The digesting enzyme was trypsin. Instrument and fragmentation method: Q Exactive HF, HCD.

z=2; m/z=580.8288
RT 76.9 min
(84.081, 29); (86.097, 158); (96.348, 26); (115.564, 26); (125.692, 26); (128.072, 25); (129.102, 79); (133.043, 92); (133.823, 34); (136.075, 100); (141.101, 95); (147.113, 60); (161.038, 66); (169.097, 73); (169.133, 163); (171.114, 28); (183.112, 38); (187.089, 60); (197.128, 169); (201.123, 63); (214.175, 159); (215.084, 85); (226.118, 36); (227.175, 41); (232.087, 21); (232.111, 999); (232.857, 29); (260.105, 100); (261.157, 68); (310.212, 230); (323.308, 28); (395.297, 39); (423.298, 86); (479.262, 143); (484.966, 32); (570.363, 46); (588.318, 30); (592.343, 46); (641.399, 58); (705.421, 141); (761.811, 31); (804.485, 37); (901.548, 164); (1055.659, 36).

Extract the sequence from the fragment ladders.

For the precursor at m/z 580.8288 in charge state 2+, the neutral mass is 1159.643 Da.

y ladder (C-terminus first), start = water + proton (19.018):
y1 147.113: +128.095 = K
y2 261.157: +114.044 = N
y4 479.262: +218.105 = maybe A + F; order not shown
y5 592.343: +113.081 = L/I
y6 705.421: +113.078 = L/I
y7 804.485: +99.064 = V
y8 901.548: +97.063 = P
Remainder from the last y ion to MH+: 259.10 = maybe C(+57.02) + V, or M + Q; order not shown

These singly charged ions give only part of the sequence: (259.10 Da)PVLL(218.105 Da)NK. Leu and Ile weigh the same, so both are written L.

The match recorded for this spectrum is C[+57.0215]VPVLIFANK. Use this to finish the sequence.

- C[+57.0215]V: calculated 259.099, observed 259.10
- FA: calculated 218.106, observed 218.105
The whole peptide comes to 1159.642 Da, against 1159.643 measured.

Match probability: 0.99
Peak assignments:
147.113: y1
261.157: y2
479.262: y4
592.343: y5
705.421: y6
804.485: y7
901.548: y8
260.105: b2
129.102: y1-H2O
133.043: a1
232.111: a2
169.133: internal-VP-CO
197.128: internal-VP
227.175: internal-LI
310.212: internal-PVL
423.298: internal-PVLI
570.363: internal-PVLIF
641.399: internal-PVLIFA
84.081: imm K-NH3
86.097: imm L/I